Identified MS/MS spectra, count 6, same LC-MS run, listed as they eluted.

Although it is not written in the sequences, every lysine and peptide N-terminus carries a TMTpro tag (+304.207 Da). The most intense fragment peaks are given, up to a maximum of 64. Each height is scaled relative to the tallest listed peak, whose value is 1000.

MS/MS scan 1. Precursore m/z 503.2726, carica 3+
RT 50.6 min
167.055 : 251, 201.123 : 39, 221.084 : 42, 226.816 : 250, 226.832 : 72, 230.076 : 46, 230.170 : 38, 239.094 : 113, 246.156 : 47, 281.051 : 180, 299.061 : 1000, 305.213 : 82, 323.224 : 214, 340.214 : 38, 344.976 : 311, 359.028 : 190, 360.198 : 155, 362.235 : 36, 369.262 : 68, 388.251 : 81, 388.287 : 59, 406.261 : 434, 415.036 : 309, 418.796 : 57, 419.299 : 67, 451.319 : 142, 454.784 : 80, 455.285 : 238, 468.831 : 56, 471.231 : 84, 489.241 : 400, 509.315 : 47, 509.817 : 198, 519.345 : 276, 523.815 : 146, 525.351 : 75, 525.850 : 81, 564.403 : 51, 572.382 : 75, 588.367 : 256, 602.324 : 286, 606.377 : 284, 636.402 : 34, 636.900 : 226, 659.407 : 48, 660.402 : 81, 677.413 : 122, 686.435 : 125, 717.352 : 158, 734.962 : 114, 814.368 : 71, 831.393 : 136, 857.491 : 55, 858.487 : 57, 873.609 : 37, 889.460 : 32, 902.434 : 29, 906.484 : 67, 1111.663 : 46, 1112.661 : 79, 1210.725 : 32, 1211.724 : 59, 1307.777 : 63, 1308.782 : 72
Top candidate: TISANDLENAR
P(correct): 0.99
Modified residues: only the fixed ones
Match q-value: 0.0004
Marked peaks:
- 406.261: b1
- 489.241: y4
- 602.324: y5
- 606.377: b3
- 519.345: b2
- 588.367: b3-H2O
- 717.352: y6
- 360.198: y3
- 831.393: y7
- 677.413: b4
- 471.231: y4-H2O
- 305.213: whole tag
- 814.368: y7-NH3
- 906.484: b6
- 659.407: b4-H2O
- 246.156: y2
- 889.460: b6-NH3
- 902.434: y8

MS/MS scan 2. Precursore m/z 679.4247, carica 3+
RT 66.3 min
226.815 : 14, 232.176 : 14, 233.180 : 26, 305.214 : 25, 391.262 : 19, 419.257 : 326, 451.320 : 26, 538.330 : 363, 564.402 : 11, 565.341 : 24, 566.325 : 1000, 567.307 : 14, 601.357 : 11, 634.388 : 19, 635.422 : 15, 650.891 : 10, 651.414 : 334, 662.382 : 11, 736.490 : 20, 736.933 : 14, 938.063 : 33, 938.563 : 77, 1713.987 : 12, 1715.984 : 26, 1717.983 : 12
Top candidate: FDKTTVTALK
P(correct): 0.90
Modified residues: only the fixed ones
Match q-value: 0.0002
Marked peaks:
- 451.320: y1
- 305.214: whole tag
- 736.490: y4
- 567.307: b2
- 736.933: b8²⁺
- 601.357: b5²⁺
- 564.402: y2
- 650.891: b6²⁺

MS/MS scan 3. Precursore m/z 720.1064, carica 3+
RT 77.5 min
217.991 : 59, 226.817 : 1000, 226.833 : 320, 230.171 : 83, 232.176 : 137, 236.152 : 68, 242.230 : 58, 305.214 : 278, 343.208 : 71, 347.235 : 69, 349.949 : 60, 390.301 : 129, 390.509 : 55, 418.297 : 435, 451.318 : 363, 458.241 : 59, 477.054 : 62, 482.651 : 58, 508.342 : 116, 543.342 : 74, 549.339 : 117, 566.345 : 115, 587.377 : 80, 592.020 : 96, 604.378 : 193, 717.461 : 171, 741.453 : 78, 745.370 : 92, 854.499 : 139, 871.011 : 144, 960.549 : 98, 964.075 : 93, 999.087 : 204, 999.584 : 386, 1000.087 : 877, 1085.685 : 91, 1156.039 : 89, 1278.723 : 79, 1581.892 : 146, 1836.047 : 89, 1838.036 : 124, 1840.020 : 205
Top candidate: IWIENLSKDK
P(correct): 0.99
Modified residues: only the fixed ones
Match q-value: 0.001
Marked peaks:
- 418.297: b1
- 451.318: y1
- 305.214: whole tag
- 604.378: b2
- 717.461: b3
- 871.011: y9²⁺
- 854.499: b9²⁺
- 390.301: a1
- 566.345: y2
- 960.549: b5
- 1085.685: y4
- 543.342: y4²⁺

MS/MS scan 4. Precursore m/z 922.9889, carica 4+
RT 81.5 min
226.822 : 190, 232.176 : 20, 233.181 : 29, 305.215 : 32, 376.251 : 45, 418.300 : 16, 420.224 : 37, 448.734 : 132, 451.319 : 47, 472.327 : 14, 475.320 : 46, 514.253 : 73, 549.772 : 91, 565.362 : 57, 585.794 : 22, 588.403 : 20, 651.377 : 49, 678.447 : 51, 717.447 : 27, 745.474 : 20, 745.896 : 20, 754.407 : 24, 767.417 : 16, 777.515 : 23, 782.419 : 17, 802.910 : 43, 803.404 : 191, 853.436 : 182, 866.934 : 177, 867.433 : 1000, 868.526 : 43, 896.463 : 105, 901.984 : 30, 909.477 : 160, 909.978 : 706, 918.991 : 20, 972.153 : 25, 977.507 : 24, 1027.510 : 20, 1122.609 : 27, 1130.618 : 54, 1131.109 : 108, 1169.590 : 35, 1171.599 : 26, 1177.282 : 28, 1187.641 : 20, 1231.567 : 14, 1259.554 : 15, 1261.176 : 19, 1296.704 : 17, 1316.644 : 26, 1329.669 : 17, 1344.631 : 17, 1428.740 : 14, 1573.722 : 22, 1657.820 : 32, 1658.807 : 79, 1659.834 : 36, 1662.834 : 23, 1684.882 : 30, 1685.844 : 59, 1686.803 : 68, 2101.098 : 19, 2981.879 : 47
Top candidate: GAFAMGGMAAFIPSKDEEHNNQVLNK
P(correct): 0.90
Modified residues: only the fixed ones
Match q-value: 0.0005
Marked peaks:
- 896.463: b7
- 565.362: y2
- 1130.618: y14²⁺
- 678.447: y3
- 651.377: b4
- 451.319: y1
- 305.215: whole tag
- 1316.644: b11
- 777.515: y4
- 1027.510: b8
- 782.419: b5

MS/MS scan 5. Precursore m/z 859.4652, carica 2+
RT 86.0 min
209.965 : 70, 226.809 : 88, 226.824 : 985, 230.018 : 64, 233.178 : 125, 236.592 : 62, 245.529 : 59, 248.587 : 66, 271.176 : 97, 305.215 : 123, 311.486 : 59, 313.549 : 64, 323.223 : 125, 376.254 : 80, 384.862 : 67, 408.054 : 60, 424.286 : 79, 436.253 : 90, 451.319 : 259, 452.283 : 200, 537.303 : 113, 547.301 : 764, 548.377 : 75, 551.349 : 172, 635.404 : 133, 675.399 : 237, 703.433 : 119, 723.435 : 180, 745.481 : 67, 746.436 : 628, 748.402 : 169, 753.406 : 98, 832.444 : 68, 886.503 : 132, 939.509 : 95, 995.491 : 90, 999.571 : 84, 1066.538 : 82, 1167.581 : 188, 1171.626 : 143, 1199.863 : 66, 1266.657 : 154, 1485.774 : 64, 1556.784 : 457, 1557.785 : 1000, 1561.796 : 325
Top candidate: FVTAYLGDAGMLR
P(correct): 0.99
Modified residues: only the fixed ones
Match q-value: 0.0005
Marked peaks:
- 547.301: y5
- 452.283: b1
- 1167.581: y11
- 723.435: b4
- 551.349: b2
- 1266.657: y12
- 1171.626: b8
- 886.503: b5
- 305.215: whole tag
- 271.176: y2-NH3
- 995.491: y9
- 999.571: b6
- 1066.538: y10
- 424.286: a1
- 832.444: y8

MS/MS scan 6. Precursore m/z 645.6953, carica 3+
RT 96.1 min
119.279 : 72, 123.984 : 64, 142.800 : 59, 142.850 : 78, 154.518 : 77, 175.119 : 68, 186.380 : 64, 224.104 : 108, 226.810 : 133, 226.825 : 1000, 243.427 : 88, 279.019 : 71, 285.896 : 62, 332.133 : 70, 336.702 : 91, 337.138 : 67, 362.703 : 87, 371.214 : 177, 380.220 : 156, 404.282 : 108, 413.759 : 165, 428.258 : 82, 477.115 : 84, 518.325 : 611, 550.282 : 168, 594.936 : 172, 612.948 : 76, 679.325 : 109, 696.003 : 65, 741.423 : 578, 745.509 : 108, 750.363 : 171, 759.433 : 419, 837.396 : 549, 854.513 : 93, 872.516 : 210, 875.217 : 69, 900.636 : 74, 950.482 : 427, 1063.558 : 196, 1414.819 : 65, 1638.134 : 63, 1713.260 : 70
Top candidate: VNPGSIILSAEMMLR
P(correct): 0.99
Modified residues: only the fixed ones
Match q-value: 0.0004
Marked peaks:
- 518.325: b2
- 741.423: b5-H2O
- 837.396: y7
- 950.482: y8
- 759.433: b5
- 872.516: b6
- 1063.558: y9
- 750.363: y6
- 550.282: y4
- 679.325: y5
- 404.282: b1
- 854.513: b6-H2O
- 175.119: y1

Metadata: The digest was prepared with trypsin. Acquired on Orbitrap Fusion Lumos.